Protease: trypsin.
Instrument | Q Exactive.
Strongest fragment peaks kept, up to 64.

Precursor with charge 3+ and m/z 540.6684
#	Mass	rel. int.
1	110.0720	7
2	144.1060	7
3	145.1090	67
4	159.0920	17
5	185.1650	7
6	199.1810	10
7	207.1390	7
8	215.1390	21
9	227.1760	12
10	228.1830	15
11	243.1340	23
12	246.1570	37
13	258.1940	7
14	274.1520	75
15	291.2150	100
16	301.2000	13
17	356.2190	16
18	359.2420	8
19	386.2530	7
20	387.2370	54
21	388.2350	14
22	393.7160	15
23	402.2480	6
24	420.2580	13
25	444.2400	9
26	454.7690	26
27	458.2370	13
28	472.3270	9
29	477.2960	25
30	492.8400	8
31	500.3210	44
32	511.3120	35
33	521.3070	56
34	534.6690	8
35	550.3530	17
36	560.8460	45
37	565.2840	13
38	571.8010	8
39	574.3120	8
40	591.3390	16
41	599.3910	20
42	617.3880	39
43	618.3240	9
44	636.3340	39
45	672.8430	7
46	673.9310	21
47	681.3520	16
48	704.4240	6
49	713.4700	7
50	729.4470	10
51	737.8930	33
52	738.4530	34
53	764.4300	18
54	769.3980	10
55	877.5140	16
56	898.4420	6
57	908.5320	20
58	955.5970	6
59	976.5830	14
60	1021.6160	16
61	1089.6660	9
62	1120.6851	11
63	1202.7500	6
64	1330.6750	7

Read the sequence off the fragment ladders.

The precursor appears at m/z 540.6684 with charge 3+; its neutral mass is 1618.983 Da.

The y ladder begins at 19.018 (water plus a proton) and is read from the C-terminus:
y1 291.2150: +272.1972 = K(+144.10)
y2 420.2580: +129.0430 = E
y3 521.3070: +101.0490 = T
y4 636.3340: +115.0270 = D
y5 908.5320: +272.1980 = K(+144.10)
y6 1021.6160: +113.0840 = L/I
y7 1120.6851: +99.0691 = V
Between the last y ion and the whole peptide (MH+): 499.31 = a gap (residues unknown)

b ions in order from the N-terminus, measured from a proton (1.007):
b1 274.1520: +273.1447 = E with the terminal +144.10
b2 387.2370: +113.0850 = L/I
b3 500.3210: +113.0840 = L/I
b4 599.3910: +99.0700 = V

Spectrum assigned to (+144.10)-EIIVIK(+144.10)DTEK(+144.10) (calc. 1618.987 Da). Telling L from I takes more than these masses.

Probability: 99%
Labelled peaks: {"y1": 291.22, "y2": 420.26, "y3": 521.31, "y4": 636.33, "y5": 908.53, "y5++": 454.77, "y6": 1021.62, "y6++": 511.31, "y7": 1120.69, "y7++": 560.85, "y8++": 617.39, "y9++": 673.93, "b1": 274.15, "b2": 387.24, "b3": 500.32, "b4": 599.39, "b6++": 492.84, "b7++": 550.35, "y2-H2O": 402.25, "y4-H2O": 618.32, "a1": 246.16, "a2": 359.24, "a3": 472.33, "precursor-H2O+++": 534.67, "internal II-CO": 199.18, "internal II": 227.18, "internal K(+144.10)D": 388.24, "cleaved tag": 145.11}